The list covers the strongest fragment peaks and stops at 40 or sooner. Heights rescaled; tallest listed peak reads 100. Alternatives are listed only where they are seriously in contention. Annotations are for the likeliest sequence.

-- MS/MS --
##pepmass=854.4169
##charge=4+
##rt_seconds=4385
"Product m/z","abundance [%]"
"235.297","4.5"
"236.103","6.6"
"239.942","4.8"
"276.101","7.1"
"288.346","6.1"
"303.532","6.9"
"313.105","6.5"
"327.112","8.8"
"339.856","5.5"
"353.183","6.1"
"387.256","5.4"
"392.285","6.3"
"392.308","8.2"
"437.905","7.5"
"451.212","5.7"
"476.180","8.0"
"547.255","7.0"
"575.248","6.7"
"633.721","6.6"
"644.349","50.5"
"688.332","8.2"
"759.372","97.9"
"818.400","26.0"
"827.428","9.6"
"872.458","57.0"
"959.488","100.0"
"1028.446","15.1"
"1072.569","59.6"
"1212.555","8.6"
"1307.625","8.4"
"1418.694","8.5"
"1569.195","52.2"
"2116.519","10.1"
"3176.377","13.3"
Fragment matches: 644.35 [y6] | 959.49 [y9] | 1072.57 [y10] | 1418.69 [y13] | 276.10 [b3] | 476.18 [b5] | 575.25 [b6] | 688.33 [b7] | 759.37 [b8] | 872.46 [b9] | 547.26 [a6]
Best match: M(+15.99)GAEAVLALMDADRDPNLPSC(+57.02)VISLDGNQAVR
Reliability: very likely, 90%
Monoisotopic mass: 3413.6378 Da
Mass error: +0.2 ppm
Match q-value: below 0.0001
Observed mass: 3413.638 Da
Stretches of unproven order: M1-A3, E4-A5, M10-P19, S20-V22, S24-D26, G27-R32

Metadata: The sample originates from Schistosoma mansoni. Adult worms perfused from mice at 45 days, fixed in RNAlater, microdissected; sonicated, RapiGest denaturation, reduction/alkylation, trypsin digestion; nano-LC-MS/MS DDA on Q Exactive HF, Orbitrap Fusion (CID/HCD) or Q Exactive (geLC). Experimental condition: material: esophageal fragment; time: adult, 45 days after mouse infection. Digestion protease: trypsin.